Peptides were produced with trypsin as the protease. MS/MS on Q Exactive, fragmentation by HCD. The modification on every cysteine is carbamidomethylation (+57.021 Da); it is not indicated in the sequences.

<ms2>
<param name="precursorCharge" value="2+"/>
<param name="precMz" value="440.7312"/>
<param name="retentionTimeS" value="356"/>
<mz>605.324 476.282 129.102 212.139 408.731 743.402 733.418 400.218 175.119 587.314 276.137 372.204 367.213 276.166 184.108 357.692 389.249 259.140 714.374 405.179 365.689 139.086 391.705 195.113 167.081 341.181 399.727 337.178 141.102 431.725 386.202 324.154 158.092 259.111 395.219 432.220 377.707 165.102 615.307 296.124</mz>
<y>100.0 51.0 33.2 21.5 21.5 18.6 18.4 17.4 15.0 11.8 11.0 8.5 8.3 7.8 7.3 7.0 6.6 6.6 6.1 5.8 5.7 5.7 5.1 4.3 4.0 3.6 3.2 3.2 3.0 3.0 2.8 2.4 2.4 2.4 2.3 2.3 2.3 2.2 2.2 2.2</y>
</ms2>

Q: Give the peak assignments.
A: [(175.119, "y1 +R"), (276.166, "y2 +T"), (389.249, "y3 +I"), (476.282, "y4 +S"), (605.324, "y5 +E"), (733.418, "y6 +K"), (367.213, "y6^2"), (276.137, "b2 +M[Oxidation]K"), (405.179, "b3 +E"), (158.092, "y1-NH3"), (259.140, "y2-NH3"), (587.314, "y5-H2O"), (212.139, "b2-CH4SO"), (259.111, "b2-NH3"), (341.181, "b3-CH4SO"), (408.731, "prec-CH4SO^2"), (431.725, "prec-H2O^2"), (432.220, "prec-NH3^2")]

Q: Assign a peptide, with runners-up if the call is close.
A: M[Oxidation]KESITR (confidence 99%)

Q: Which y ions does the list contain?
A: y1, y2, y3, y4, y5 and y6.

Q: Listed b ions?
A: b2 and b3.

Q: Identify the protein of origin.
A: Filamin-C (FLNC, Q14315), residues 2134 to 2140.